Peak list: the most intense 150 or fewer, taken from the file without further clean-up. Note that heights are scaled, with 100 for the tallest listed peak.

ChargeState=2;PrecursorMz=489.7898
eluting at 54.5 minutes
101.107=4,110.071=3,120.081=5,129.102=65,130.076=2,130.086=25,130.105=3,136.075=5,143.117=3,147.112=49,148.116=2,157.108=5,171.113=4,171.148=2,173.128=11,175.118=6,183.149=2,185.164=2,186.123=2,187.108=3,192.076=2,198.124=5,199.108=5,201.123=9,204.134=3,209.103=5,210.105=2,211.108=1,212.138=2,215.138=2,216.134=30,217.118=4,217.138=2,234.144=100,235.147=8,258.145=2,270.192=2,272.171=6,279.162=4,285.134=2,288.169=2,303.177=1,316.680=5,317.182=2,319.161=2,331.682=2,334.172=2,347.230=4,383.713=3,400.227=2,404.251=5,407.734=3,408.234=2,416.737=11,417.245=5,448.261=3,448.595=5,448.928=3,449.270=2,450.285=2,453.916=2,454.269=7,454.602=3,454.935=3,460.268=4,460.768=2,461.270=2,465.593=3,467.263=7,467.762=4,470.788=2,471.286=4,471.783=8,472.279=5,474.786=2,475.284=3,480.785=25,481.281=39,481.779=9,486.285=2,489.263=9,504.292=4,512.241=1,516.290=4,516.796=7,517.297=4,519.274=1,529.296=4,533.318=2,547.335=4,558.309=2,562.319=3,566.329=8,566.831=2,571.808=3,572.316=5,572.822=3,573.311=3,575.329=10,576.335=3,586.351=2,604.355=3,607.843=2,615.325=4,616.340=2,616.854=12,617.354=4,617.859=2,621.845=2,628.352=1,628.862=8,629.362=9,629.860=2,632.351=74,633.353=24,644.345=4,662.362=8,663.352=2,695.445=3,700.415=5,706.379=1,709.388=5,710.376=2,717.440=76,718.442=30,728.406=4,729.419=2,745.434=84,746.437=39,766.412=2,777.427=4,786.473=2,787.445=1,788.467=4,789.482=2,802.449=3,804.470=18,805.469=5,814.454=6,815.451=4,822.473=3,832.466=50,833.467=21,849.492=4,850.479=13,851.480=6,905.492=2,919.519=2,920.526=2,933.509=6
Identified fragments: 147.112 -> y1 +K, 234.144 -> y2 +S, 347.230 -> y3 +I, 404.251 -> y4 +G, 475.284 -> y5 +A, 562.319 -> y6 +S, 709.388 -> y7 +F, 822.473 -> y8 +L, 270.192 -> b2 +RL, 504.292 -> b4 +FS, 575.329 -> b5 +A, 288.169 -> b5²⁺, 632.351 -> b6 +G, 316.680 -> b6²⁺, 745.434 -> b7 +I, 832.466 -> b8 +S, 416.737 -> b8²⁺, 129.102 -> y1-H2O, 130.086 -> y1-NH3, 216.134 -> y2-H2O, 217.118 -> y2-NH3, 486.285 -> b4-H2O, 279.162 -> b5-H2O²⁺, 615.325 -> b6-NH3, 728.406 -> b7-NH3, 814.454 -> b8-H2O, 407.734 -> b8-H2O²⁺, 547.335 -> a5, 604.355 -> a6, 717.440 -> a7, 804.470 -> a8, 480.785 -> precursor-H2O²⁺, 481.281 -> precursor-NH3²⁺, 143.117 -> int(GI-CO), 171.113 -> int(GI), 173.128 -> int(IS-CO), 201.123 -> int(IS), 258.145 -> int(GIS), 101.107 -> imm(K), 120.081 -> imm(F), 130.105 -> y1-H2O isotope, 148.116 -> y1 isotope, 217.138 -> y2-H2O isotope, 235.147 -> y2 isotope, 317.182 -> b6²⁺ isotope, 408.234 -> b8-H2O²⁺ isotope, 481.779 -> precursor-NH3²⁺ isotope, 576.335 -> b5 isotope, 633.353 -> b6 isotope, 718.442 -> a7 isotope, 746.437 -> b7 isotope, 805.469 -> a8 isotope, 815.451 -> b8-H2O isotope, 833.467 -> b8 isotope
Best candidate: RLFSAGISK, 99%
Modifications: none
Molecular formula: C44H75N13O12
Mass error: -0.8 ppm
Explained intensity: 73%
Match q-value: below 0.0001
Observed mass: 977.565 Da
Order taken from the database: none

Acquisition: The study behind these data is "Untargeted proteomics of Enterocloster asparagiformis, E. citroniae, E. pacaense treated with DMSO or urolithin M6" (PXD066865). The digestion used trypsin. Spectra were acquired on Orbitrap Fusion.